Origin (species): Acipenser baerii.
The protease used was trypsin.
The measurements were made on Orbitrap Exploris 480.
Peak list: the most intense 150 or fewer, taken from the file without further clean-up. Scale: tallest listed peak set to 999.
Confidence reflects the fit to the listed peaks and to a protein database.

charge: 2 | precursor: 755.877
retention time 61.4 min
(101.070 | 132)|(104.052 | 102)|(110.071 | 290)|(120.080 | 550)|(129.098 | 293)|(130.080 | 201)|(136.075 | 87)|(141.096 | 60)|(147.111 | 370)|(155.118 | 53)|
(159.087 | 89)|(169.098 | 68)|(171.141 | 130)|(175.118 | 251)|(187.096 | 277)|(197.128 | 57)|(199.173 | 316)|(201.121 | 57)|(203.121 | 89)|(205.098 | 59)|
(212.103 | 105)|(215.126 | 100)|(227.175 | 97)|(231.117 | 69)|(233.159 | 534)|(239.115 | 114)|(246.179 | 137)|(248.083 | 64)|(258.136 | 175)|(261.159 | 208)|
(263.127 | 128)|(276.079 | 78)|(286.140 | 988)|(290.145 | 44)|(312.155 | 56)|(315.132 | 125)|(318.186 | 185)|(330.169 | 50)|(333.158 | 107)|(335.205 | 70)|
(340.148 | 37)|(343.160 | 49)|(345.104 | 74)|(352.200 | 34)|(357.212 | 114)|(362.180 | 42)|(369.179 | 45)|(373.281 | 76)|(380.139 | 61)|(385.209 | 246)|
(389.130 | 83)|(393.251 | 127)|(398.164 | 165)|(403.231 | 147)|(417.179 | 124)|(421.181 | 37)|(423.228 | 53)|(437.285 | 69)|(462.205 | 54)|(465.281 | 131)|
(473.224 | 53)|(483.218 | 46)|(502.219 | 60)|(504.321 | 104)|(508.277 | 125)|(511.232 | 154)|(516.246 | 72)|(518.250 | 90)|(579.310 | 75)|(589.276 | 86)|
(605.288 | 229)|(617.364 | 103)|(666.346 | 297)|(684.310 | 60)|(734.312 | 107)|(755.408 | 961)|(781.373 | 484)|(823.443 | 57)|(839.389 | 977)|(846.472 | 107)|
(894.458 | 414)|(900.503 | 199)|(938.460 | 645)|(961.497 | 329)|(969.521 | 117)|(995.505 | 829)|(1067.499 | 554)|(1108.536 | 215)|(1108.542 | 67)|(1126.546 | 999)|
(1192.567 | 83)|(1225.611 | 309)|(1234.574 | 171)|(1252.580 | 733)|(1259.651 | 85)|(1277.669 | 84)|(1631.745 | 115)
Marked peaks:
  147.11 y1
  246.18 y2
  393.25 y3
  508.28 y4
  579.31 y5
  666.35 y6
  781.37 y7
  894.46 y8
  995.51 y9
  1126.55 y10
  1225.61 y11
  286.14 b3
  385.21 b4
  516.25 b5
  1108.54 y10-H2O
  357.21 a4
  312.16 int. TLD-H2O
  330.17 int. TLD
  389.13 int. DSAD
  104.05 imm M
  120.08 imm F
Candidate peptides: {"ADVVMTLDSADFVK": "almost certain"}
PTMs: none | Theoretical neutral mass: 1509.7385 Da | Bond coverage: 11 of 13 | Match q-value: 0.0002 | Source protein: Hydroxysteroid dehydrogenase-like protein 2 (hsdl2, A0AAD8LVH7) | Residues: 364-377 | Measured neutral mass: 1509.739 Da | Order taken from the database: A1-V3
Looks chimeric with: LFGQEVSFSDIDR, 2+, precursor 756.87. Ions: y1 175.12, b2 261.16, y2 290.15, y3 403.23, y5 605.29, y7 839.39, y8 938.46, y9 1067.50, y11 1252.58